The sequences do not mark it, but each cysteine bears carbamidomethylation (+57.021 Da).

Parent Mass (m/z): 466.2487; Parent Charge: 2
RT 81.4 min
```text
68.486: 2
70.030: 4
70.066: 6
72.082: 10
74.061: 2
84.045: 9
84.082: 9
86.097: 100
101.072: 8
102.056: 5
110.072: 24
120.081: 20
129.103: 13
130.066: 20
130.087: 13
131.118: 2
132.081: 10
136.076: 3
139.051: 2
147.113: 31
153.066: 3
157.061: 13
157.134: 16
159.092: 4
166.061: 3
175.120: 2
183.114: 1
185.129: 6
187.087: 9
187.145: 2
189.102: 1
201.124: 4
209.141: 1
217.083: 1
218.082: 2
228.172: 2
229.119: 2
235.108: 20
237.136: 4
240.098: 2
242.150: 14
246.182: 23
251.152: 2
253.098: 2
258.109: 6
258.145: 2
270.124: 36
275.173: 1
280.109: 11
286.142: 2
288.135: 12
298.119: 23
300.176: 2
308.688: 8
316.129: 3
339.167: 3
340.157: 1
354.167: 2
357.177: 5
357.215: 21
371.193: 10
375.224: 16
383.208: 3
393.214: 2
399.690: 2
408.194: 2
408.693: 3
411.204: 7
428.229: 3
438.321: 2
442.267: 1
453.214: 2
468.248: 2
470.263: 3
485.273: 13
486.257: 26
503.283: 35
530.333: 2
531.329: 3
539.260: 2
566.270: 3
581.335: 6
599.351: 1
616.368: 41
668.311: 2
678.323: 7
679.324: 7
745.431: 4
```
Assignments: 147.11 [y1 +K], 246.18 [y2 +V], 375.22 [y3 +E], 745.43 [y6 +IAW], 371.19 [b4], 129.10 [y1-H2O], 130.09 [y1-NH3], 228.17 [y2-H2O], 357.22 [y3-H2O], 539.26 [b5-H2O], 668.31 [b6-H2O], 72.08 [Imm-V], 84.05 [Imm-E-H2O], 84.08 [Imm-K-NH3], 86.10 [Imm-L/I], 102.06 [Imm-E], 159.09 [Imm-W]
Top hit: ADIAWEVK - fairly high, 95%
Modifications: none | Elemental formula: C43H66N10O13 | Calculated monoisotopic mass: 930.4811 Da | Matched intensity: 35% | Bonds covered: 5 of 7 | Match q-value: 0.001 | Source protein: Uncharacterized protein (9230106D20Rik, Q8CC72) | Location: 40-47 | Precursor neutral mass: 930.483 Da | Order taken from the database: A1-D2, I3-A4

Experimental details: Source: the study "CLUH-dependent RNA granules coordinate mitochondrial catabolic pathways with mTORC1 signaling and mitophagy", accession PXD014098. Sample source (organism): Mus musculus. Experimental condition: material: primary hepatocytes; genotype: liver-specific Cluh knockout. The protease used was trypsin. Fragmentation: HCD; instrument: Q Exactive.